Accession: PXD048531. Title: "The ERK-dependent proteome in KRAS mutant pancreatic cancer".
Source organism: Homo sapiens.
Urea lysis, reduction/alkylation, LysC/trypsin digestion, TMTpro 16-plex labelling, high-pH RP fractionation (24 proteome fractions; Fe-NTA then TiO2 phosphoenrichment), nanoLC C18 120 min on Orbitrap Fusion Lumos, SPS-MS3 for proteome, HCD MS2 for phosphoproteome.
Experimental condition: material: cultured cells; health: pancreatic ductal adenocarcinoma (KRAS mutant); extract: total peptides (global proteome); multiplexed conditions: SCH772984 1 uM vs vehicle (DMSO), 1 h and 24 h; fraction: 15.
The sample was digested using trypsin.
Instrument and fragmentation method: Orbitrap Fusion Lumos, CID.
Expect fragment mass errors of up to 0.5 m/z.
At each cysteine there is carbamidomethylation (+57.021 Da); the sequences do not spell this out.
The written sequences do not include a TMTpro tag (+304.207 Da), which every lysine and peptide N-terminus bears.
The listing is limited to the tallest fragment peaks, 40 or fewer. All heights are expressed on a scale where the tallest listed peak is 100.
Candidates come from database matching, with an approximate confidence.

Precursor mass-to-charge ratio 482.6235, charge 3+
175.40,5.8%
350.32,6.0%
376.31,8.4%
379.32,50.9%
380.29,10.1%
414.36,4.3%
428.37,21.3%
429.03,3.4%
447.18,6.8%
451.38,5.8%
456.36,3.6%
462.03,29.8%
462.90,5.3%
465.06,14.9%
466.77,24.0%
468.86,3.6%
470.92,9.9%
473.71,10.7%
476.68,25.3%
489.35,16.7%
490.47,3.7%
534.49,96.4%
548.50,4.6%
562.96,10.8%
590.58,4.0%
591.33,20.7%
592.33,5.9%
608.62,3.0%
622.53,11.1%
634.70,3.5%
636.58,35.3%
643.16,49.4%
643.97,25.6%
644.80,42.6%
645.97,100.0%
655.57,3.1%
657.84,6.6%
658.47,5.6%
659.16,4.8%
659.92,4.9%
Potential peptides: {"ALPLRPDGFR": "98%"}
Modifications: only the fixed ones; Elemental formula: C60[13C]7H109N17[15N]2O16; Calculated monoisotopic mass: 1444.8475 Da; Share of listed intensity explained: 40%; Backbone bonds with an ion: 6 of 9; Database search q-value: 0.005; Source protein: Torsin-4A (TOR4A, Q9NXH8); Species: Homo sapiens; Measured neutral mass: 1444.849 Da; Order not fixed by the main ion series: P3-R5, P6-D7
What each peak is: 379.32 [y3]; 591.33 [y5]; 376.31 [b1]; 489.35 [b2]; 428.37 [b5^2]; 534.49 [b7^2]; 562.96 [b8^2]; 636.58 [b9^2]; 380.29 [y3+i]; 490.47 [b2+i]; 592.33 [y5+i]